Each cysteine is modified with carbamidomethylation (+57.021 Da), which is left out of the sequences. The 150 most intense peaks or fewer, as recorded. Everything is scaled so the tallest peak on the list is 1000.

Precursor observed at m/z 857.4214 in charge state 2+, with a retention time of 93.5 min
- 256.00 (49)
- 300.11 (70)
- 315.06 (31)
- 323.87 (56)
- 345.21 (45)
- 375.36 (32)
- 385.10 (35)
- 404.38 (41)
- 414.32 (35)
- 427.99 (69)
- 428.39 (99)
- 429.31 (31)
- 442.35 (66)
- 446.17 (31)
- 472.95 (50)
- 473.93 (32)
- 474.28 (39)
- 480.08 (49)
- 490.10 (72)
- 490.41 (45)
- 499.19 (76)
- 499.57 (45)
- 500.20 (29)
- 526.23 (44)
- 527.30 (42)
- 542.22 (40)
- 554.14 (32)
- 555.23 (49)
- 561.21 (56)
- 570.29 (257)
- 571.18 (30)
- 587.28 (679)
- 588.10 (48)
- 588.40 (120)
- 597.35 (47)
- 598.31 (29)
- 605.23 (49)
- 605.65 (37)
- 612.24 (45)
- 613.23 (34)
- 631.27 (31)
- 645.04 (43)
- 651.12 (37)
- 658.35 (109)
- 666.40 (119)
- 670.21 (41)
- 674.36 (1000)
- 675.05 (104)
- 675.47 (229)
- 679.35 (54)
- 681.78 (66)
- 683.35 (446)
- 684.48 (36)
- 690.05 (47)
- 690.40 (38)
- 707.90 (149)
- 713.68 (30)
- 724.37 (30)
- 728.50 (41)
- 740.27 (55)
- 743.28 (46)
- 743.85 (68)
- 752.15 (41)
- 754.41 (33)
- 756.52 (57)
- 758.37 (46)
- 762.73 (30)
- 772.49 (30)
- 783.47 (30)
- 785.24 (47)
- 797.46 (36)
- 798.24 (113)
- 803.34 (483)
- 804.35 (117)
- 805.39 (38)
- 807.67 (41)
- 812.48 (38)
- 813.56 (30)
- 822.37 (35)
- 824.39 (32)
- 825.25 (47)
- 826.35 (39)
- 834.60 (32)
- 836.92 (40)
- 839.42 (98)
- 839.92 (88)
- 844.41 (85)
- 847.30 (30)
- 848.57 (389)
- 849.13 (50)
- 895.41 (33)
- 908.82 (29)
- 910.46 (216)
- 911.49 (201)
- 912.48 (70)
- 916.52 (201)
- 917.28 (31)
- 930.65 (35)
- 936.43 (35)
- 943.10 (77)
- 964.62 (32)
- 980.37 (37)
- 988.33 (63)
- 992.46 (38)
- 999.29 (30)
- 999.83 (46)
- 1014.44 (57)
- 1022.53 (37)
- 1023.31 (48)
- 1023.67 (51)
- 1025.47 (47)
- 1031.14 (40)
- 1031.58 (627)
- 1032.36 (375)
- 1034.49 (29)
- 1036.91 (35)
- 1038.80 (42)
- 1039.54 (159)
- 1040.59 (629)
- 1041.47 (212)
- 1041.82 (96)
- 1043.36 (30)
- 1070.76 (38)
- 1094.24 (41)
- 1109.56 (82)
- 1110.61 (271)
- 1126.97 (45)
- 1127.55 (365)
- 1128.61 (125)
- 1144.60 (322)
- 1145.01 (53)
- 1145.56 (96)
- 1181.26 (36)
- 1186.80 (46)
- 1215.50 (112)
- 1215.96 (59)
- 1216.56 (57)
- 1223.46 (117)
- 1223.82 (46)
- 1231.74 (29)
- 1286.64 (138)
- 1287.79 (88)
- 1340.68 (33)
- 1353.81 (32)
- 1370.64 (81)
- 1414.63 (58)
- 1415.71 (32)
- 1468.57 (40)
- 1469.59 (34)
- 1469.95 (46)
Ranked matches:
1) LWQAAIDLESPEDAR | near certain
Mods: none; Precursor error: -5.1 ppm; Share of listed intensity explained: 53%; Protein: PRP1 splicing factor N-terminal domain-containing protein (AB1Y20_001485, A0AB34K8T4); Location: 366-380; Order not fixed by the main ion series: L1-W2, P11-R15
Identified fragments: 587.28 y5 | 674.36 y6 | 803.34 y7 | 916.52 y8 | 1031.58 y9 | 1144.60 y10 | 1215.50 y11 | 1286.64 y12 | 1414.63 y13 | 707.90 y13++ | 300.11 b2 | 428.39 b3 | 499.19 b4 | 570.29 b5 | 683.35 b6 | 1040.59 b9 | 1127.55 b10 | 1014.44 y9-NH3 | 666.40 b6-NH3 | 1022.53 b9-H2O | 1109.56 b10-H2O | 1110.61 b10-NH3 | 848.57 p-H2O++ | 429.31 b3 iso1 | 571.18 b5 iso1 | 588.10 y5 iso1 | 684.48 b6 iso1 | 804.35 y7 iso1 | 1041.47 b9 iso1 | 1128.61 b10 iso1 | 1287.79 y12 iso1 | 1415.71 y13 iso1

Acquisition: The sample material stems from Prymnesium parvum. Recorded for this sample: strain: 12B1; material: lyophilized cell pellet; extract: tryptic peptides (urea/SDS lysate). The digesting enzyme was trypsin. Peptides were fragmented with CID and the spectra were recorded on Orbitrap Fusion. MS2 resolution: low (0.5 m/z tolerance).